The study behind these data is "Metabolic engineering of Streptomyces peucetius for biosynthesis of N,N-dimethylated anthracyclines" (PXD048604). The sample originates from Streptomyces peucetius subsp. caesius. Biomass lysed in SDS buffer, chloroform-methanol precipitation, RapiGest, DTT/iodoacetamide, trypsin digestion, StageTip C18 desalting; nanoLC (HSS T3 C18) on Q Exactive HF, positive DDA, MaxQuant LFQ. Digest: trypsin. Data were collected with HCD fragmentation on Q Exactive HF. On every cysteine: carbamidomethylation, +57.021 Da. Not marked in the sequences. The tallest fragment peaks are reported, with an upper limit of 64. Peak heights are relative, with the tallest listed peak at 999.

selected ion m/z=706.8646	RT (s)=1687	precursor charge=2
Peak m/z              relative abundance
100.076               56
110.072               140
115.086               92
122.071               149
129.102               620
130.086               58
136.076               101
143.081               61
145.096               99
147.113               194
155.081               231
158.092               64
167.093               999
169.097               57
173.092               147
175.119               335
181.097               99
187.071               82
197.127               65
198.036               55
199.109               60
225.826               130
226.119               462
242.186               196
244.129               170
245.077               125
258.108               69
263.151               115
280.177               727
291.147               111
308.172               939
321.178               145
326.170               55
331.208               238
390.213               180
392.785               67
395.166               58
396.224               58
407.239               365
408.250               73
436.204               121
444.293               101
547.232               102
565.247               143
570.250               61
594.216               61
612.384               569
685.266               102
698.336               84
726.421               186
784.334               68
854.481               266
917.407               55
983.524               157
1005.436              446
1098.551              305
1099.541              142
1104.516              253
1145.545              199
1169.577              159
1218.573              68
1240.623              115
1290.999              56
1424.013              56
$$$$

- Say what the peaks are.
  175.119: y1
331.208: y3
444.293: y4
612.384: y6
726.421: y7
854.481: y8
983.524: y9
1098.551: y10
1169.577: y11
1240.623: y12
173.092: b2
244.129: b3
158.092: y1-NH3
155.081: b2-H2O
226.119: b3-H2O
145.096: a2
258.108: int. AAD
396.224: int. NPAL

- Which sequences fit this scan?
  ATAADEQNPALGVR
Estimated probability: 0.99

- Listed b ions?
  b2 and b3.

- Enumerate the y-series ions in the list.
  y1, y3, y4, y6, y7, y8, y9, y10, y11 and y12.